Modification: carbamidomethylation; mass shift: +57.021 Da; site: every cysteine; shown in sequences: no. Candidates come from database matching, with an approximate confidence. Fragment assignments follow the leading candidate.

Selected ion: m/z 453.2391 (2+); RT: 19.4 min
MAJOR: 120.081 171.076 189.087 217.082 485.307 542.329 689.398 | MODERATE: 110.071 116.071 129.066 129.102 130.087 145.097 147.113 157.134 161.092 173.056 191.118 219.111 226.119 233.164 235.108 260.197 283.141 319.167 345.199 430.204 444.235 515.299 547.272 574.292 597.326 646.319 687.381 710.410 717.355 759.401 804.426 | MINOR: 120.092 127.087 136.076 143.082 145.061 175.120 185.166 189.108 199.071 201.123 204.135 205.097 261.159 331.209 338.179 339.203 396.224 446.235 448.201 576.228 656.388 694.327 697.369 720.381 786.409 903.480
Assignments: 120.081 imm(F) | 129.102 y1-H2O | 130.087 y1-NH3 | 147.113 y1 | 189.087 a2 | 199.071 b2-H2O | 205.097 internal-FG | 217.082 b2 | 226.119 internal-PQ | 260.197 y2 | 283.141 internal-GPQ | 339.203 internal-PQL | 345.199 y6(2+) | 396.224 internal-GPQL | 444.235 p-H2O(2+) | 485.307 y4 | 542.329 y5 | 689.398 y6 | 786.409 y7-H2O | 804.426 y7
Shortlist:
- TDFGPQLK, 99%
Monoisotopic mass: 904.4654 Da
Error: -2.0 ppm
Backbone bonds with an ion: 6 of 7
Neutral mass: 904.464 Da

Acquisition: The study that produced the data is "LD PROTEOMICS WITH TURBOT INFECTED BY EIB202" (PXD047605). The biological source of the sample is Scophthalmus maximus. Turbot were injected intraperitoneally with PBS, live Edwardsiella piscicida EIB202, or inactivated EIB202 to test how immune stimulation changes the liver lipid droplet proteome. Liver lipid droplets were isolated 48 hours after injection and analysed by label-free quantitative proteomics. Recorded for this sample: material: liver lipid droplets; time: 48 hours post-injection; treatment: PBS injection (control). Protease: trypsin. Note that the data were acquired on Q Exactive HF with HCD fragmentation.